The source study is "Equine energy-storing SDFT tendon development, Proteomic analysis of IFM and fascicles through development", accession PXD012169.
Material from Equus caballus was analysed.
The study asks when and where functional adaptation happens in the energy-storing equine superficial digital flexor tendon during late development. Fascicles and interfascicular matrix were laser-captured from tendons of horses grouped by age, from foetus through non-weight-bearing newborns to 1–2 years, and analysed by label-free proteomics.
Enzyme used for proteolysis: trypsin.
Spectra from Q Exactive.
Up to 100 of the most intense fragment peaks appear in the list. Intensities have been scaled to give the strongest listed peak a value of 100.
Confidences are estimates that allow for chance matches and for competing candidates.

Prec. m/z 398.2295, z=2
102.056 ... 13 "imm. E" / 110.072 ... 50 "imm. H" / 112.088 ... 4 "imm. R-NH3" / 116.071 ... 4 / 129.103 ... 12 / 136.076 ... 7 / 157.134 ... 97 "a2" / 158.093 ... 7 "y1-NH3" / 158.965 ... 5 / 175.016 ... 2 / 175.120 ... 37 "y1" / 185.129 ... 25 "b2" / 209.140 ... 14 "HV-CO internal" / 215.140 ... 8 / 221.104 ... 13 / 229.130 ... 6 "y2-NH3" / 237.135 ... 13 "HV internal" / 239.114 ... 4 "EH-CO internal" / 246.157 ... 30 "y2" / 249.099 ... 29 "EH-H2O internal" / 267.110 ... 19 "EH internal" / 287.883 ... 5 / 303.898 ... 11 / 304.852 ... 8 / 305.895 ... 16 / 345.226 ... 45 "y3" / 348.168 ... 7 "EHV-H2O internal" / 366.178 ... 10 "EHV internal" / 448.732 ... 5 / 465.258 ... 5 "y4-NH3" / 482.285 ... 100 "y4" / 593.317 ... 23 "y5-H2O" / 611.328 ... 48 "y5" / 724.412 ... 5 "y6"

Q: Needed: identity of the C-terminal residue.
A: R (arginine).

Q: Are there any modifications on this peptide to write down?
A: None to report.

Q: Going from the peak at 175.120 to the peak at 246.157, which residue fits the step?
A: Between the peaks lies a gap of 71.037, matching alanine (A), for which the residue mass is 71.037.

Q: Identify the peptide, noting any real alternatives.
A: ALEHVAR
Assignment confidence: 99%

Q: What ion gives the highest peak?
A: The ion at m/z 482.285 is y4, corresponding to the last 4 residues (HVAR), charge 1+.

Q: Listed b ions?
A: b2.